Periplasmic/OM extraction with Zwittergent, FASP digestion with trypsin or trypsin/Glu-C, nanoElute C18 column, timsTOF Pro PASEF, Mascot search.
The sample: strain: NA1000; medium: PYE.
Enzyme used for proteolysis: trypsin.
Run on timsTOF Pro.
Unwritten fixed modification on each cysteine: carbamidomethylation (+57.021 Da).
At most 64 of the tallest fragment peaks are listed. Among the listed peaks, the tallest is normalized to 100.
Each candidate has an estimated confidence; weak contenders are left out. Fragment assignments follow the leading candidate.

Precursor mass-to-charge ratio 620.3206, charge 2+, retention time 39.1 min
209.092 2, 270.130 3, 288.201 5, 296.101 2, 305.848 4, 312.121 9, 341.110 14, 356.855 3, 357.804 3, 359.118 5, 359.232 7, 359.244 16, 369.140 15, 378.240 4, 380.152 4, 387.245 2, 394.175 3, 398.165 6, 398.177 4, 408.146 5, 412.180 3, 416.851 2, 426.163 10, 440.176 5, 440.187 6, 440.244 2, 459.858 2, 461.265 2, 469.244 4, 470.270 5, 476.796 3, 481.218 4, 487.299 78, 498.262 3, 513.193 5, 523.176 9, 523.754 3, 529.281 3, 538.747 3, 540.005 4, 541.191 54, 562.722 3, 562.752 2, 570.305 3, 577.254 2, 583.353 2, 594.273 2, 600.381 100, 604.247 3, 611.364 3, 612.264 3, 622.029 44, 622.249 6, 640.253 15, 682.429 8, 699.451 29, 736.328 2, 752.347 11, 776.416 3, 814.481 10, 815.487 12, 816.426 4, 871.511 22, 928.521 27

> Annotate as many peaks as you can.
288.201 (y2 +LR) | 359.244 (y3 +A) | 487.299 (y4 +Q) | 600.381 (y5 +I) | 699.451 (y6 +V) | 814.481 (y7 +D) | 871.511 (y8 +G) | 928.521 (y9 +G) | 529.281 (y10++ +E) | 312.121 (b3 +(-17.03)-QAE) | 369.140 (b4 +G) | 426.163 (b5 +G) | 541.191 (b6 +D) | 640.253 (b7 +V) | 470.270 (y4-NH3) | 583.353 (y5-NH3) | 682.429 (y6-NH3) | 408.146 (b5-H2O) | 523.176 (b6-H2O) | 622.249 (b7-H2O) | 736.328 (b8-NH3) | 398.165 (a5) | 513.193 (a6) | 612.264 (a7) | 359.118 (int EGGD)

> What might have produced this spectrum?
1) (-17.03)-QAEGGDVIQALR (confident, 99%)

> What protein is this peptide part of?
DUF2849 domain-containing protein (CCNA_01176, A0A0H3C8U1), residues 90 to 101.

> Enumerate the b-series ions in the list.
b3, b4, b5, b6 and b7.

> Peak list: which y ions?
y2, y3, y4, y5, y6, y7, y8, y9 and y10.

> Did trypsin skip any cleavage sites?
No site was missed.